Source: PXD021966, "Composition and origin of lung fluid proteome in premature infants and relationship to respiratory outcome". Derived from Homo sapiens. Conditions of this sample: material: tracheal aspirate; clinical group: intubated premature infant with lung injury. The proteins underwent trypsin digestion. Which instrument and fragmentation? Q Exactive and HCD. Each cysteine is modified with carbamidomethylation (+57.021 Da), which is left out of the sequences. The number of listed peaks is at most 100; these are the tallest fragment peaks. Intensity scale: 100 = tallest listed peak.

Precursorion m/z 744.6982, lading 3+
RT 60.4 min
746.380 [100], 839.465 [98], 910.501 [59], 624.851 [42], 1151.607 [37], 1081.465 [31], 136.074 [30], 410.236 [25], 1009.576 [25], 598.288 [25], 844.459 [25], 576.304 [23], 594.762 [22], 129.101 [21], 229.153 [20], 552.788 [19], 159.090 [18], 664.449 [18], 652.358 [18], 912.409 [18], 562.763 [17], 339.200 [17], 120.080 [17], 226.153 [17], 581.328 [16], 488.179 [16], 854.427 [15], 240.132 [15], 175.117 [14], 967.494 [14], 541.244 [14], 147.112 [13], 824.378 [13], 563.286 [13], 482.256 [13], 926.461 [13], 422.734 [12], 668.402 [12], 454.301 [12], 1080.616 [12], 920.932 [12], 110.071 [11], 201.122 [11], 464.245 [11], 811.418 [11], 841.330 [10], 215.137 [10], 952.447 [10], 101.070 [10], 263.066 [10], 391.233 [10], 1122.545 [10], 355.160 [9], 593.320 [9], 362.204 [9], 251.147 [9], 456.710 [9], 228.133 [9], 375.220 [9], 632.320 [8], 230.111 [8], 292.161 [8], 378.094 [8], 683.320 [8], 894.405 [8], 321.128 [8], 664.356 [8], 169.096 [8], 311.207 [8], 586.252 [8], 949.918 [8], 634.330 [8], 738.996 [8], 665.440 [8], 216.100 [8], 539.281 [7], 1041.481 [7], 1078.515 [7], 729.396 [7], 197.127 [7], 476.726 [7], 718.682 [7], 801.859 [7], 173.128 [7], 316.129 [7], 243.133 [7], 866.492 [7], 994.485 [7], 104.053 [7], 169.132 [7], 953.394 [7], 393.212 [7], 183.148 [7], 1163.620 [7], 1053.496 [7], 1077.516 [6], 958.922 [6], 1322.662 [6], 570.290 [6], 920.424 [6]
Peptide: SRQPEPEQEPGMSDPLPKPL 85%
Monoisotopic mass: 2231.0892 Da
Mass error: -7.4 ppm
Matched intensity: 17%
Bonds covered: 8 of 19
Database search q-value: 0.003
Source protein: Pulmonary surfactant-associated protein B (SFTPB, P07988)
Residues: 145-164
Observed mass: 2231.073 Da
Cleavage: one end was not made by the enzyme
Peak assignments: 1151.607 is y(11), 1081.465 is b(9), 598.288 is b(5), 576.304 is y(11)^2, 229.153 is y(2), 664.449 is y(6), 541.244 is b(9)^2, 824.378 is b(7), 454.301 is y(4), 952.447 is b(8), 101.070 is Q immonium, 632.320 is y(12)-NH3^2, 476.726 is b(8)^2, 866.492 is y(8), 104.053 is M immonium